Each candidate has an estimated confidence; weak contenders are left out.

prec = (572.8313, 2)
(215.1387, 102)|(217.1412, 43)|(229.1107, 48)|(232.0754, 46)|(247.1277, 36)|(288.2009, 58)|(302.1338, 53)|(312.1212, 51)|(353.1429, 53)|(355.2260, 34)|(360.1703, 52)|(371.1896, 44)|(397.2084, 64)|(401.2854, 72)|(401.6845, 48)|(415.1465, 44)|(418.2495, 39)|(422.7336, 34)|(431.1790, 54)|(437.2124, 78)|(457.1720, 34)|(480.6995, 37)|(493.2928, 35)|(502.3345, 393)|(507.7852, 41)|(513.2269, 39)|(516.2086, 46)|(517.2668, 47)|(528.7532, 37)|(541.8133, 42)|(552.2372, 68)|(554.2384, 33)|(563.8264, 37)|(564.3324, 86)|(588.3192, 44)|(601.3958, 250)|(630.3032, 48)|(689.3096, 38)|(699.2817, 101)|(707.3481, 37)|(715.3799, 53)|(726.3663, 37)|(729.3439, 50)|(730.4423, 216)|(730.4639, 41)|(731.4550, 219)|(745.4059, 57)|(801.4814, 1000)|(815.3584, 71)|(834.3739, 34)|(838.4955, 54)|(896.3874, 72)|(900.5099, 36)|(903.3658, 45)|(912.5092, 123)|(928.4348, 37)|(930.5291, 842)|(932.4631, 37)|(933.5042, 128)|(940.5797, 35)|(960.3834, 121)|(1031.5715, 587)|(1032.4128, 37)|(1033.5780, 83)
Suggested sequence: ITEAEVTLLR (99%)
Modifications: none
Share of listed intensity explained: 59%
Cleavages seen: 8 of 9
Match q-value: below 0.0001
Protein's organism: Caulobacter vibrioides
Neutral mass: 1143.648 Da
Labelled peaks: y2 = 288.2009 | y3 = 401.2854 | y4 = 502.3345 | y5 = 601.3958 | y6 = 730.4423 | y7 = 801.4814 | y8 = 930.5291 | y9 = 1031.5715 | b2 = 215.1387 | y8-18 = 912.5092 | b4-18 = 397.2084 | b7-18 = 726.3663 | prec-18^2+ = 563.8264 | int(TEA) = 302.1338 | int(TEAE) = 431.1790
Likely interfering peptide: IAGGFM(+15.99)DFDR/2 at m/z 572.76, with y3 = 437.2124 | y4 = 552.2372 | y7 = 903.3658 | y8 = 960.3834

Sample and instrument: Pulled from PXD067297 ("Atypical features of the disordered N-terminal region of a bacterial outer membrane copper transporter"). Taxon: Caulobacter vibrioides NA1000. The sample: strain: NA1000; medium: PYE. The peptides result from digestion with trypsin. Source instrument: timsTOF Pro.